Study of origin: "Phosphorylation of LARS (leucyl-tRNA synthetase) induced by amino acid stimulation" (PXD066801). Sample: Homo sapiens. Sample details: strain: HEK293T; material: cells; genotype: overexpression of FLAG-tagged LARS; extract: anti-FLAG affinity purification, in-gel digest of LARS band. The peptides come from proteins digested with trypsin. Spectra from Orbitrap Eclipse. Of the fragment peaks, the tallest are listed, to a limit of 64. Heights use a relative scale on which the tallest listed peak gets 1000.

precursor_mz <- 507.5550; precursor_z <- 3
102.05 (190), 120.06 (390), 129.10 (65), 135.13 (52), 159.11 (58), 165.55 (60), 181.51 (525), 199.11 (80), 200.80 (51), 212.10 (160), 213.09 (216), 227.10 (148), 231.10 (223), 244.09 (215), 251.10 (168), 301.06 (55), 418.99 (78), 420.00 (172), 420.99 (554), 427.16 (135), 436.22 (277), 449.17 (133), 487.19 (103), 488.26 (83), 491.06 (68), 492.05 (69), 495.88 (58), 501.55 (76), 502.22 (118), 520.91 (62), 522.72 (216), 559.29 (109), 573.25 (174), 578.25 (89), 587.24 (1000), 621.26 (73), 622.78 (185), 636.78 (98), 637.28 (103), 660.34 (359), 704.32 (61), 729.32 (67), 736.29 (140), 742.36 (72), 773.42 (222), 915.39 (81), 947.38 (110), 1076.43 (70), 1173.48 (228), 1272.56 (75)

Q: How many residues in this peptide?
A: Residues: 13.

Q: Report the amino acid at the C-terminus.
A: Threonine, T.

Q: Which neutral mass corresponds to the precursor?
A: Neutral mass = 3 × (m/z − 1.00728) = 1519.643 Da.

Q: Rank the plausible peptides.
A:
#1 PEEVHHGEEEVET (confident)

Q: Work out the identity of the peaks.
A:
587.24 → b10^2
120.06 → y1
1173.48 → b10
231.10 → y2-H2O
522.72 → b9^2
102.05 → y1-H2O
227.10 → b2
637.28 → b11^2 M+1
636.78 → b11^2
578.25 → b10-H2O^2
915.39 → b8
199.11 → a2
501.55 → p-H2O^3
1272.56 → b11
729.32 → b6

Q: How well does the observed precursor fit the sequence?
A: The deviation from the calculated m/z of 507.5548 is +0.3 ppm.

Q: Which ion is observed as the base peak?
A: That peak, m/z 587.24, is b10^2: the first 10 residues (PEEVHHGEEE), charge 2+.

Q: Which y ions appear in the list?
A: y1.

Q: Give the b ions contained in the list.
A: b2, b6, b8, b9, b10 and b11.